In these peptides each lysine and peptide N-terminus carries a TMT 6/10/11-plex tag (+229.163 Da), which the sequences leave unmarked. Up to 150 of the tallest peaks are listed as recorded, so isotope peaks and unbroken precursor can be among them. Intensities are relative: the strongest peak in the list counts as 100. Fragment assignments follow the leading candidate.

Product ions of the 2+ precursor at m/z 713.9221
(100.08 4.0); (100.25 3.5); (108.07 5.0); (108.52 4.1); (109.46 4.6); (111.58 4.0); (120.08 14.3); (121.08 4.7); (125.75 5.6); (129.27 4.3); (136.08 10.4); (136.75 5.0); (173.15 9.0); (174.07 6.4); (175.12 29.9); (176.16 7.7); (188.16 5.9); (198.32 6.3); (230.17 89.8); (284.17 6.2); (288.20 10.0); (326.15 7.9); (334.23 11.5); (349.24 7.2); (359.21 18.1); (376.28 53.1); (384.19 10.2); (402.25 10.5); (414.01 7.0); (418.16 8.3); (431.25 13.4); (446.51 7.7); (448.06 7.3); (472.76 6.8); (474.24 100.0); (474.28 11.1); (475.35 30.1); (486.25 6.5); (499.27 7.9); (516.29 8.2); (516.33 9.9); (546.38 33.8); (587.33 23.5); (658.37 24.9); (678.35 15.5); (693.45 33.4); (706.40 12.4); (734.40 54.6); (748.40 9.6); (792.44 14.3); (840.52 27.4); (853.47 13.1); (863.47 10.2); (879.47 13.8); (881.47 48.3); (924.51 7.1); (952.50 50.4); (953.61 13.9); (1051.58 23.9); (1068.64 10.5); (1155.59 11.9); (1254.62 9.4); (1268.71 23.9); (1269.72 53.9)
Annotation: 376.28 [y1 +K] | 475.35 [y2 +V] | 546.38 [y3 +A] | 693.45 [y4 +F] | 840.52 [y5 +F] | 953.61 [y6 +I] | 1068.64 [y7 +D] | 359.21 [b1 +E] | 474.24 [b2 +D] | 587.33 [b3 +I] | 734.40 [b4 +F] | 881.47 [b5 +F] | 952.50 [b6 +A] | 1051.58 [b7 +V] | 706.40 [a4] | 853.47 [a5] | 924.51 [a6] | 120.08 [F immonium] | 230.17 [cleaved tag]
Ranked matches:
1. EDIFFAVK | very high
PTMs: only the fixed ones
Elemental formula: C63[13C]8H109N11[15N]2O17
Error: +1.6 ppm
Neutral mass: 1425.830 Da
Stretches of unproven order: none

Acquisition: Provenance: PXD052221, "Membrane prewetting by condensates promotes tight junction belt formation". Taxon: Canis lupus familiaris. Sample conditions: strain: MDCK-II. The protein sample was treated with trypsin for digestion. Spectra from Orbitrap Fusion Lumos.